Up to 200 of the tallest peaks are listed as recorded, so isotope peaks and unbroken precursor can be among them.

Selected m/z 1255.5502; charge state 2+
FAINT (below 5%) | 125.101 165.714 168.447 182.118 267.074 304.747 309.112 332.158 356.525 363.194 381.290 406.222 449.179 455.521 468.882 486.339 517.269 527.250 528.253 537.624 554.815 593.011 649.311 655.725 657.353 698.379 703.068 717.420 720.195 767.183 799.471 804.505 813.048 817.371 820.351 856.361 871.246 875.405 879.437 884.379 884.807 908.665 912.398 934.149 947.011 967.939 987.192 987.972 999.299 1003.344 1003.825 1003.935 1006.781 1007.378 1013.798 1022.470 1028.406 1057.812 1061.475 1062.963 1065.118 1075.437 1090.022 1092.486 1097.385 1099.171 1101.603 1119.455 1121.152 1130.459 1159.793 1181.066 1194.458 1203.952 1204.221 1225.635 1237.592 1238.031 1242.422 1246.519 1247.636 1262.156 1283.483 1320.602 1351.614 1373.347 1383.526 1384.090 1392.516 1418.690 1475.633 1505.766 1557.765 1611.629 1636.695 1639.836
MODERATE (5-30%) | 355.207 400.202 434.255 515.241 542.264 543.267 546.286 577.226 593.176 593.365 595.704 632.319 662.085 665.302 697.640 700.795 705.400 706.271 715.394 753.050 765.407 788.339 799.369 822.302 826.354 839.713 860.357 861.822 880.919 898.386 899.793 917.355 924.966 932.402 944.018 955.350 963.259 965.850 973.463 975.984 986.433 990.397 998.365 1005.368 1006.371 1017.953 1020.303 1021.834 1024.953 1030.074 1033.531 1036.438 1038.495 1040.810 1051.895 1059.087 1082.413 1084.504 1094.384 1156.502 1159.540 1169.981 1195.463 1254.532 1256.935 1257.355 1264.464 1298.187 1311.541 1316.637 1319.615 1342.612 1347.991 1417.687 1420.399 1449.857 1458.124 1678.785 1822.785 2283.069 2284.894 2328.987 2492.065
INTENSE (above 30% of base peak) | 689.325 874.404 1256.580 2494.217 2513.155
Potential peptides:
* M(ox)TEAQEDGQSTSELIGQFGVGFY, 90%
Theoretical neutral mass: 2509.0955 Da | Intensity explained: 15% | Cleavages seen: 9 of 22 | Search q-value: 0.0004 | Species: Homo sapiens | Residues whose order the peaks leave open: M1-Q5, D7-S10, S12-I15, G19-F22
Assigned peaks: 542.26 y(5), 543.27 y(5) 13C, 577.23 b(5), 689.33 y(6), 706.27 b(6), 817.37 y(7), 874.40 y(8), 875.41 y(8) 13C, 1130.46 b(11)-CH4SO, 1194.46 b(11), 1264.46 b(12)-NH3, 1316.64 y(12), 1392.52 b(13)-H2O, 1417.69 y(13), 1418.69 y(13) 13C, 1636.70 b(15), 2328.99 b(22)

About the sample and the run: Origin (species): Homo sapiens. The proteins underwent trypsin digestion. MS used: timsTOF Pro 2.